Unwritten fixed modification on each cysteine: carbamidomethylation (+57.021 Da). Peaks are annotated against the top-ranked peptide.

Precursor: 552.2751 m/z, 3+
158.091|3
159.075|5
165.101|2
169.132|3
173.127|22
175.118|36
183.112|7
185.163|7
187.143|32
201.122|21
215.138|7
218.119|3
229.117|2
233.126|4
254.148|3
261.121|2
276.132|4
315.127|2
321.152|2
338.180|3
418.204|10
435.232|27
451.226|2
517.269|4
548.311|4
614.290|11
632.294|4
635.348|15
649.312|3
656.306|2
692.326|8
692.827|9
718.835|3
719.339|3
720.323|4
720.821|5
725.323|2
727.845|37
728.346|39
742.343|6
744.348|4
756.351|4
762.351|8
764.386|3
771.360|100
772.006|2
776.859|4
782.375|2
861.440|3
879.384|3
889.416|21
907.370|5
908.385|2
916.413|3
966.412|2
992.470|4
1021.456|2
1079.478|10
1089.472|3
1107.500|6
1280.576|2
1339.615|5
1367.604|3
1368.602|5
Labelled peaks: -
Interpretation: no peptide assigned
Neutral mass: 1653.803 Da

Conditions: The proteins had been digested by trypsin. Recorded with HCD fragmentation (instrument: Q Exactive).